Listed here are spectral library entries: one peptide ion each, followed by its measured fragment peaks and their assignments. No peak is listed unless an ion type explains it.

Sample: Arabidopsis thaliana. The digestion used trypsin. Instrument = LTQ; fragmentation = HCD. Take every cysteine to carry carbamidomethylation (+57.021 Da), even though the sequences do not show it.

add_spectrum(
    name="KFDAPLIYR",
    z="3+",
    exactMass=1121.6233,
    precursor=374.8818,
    msms=[
    (120.081, 100, "immonium F"),
    (136.076, 3, "immonium Y"),
    (175.119, 6, "y(1)"),
    (223.107, 4, "b(4)-NH3 2+"),
    (338.181, 5, "y(2)"),
    (451.267, 8, "y(3)"),
    (462.234, 5, "b(4)"),
    (564.352, 3, "y(4)")
]
)
Confidence: high

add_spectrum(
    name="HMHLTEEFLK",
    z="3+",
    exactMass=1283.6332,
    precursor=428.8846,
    msms=[
    (110.071, 9, "immonium H"),
    (120.081, 100, "immonium F"),
    (129.102, 43, "y(1)-H2O"),
    (130.086, 19, "y(1)-NH3"),
    (147.112, 20, "y(1)"),
    (204.134, 19, "y(3) 2+"),
    (260.196, 4, "y(2)"),
    (269.106, 5, "b(2)"),
    (388.154, 15, "b(3)-H2O"),
    (406.163, 9, "b(3)"),
    (439.694, 5, "b(7) 2+")
]
)
Confidence: high

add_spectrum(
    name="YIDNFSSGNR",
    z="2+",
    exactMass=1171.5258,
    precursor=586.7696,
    msms=[
    (120.081, 12, "immonium F"),
    (136.075, 100, "immonium Y"),
    (175.119, 28, "y(1)"),
    (249.159, 77, "a(2)"),
    (277.154, 11, "b(2)"),
    (520.247, 29, "y(5)"),
    (667.312, 11, "y(6)"),
    (781.355, 17, "y(7)"),
    (896.384, 50, "y(8)")
]
)
Confidence: high

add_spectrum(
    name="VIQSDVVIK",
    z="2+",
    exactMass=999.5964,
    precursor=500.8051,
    msms=[
    (101.071, 28, "immonium Q"),
    (129.102, 31, "y(1)-H2O"),
    (130.086, 13, "y(1)-NH3"),
    (147.112, 31, "y(1)"),
    (185.164, 100, "a(2)"),
    (213.159, 21, "b(2)"),
    (260.196, 23, "y(2)"),
    (430.192, 9, "int. QSDV"),
    (660.394, 19, "y(6)"),
    (771.422, 18, "y(7)-NH3"),
    (788.445, 35, "y(7)")
]
)
Confidence: high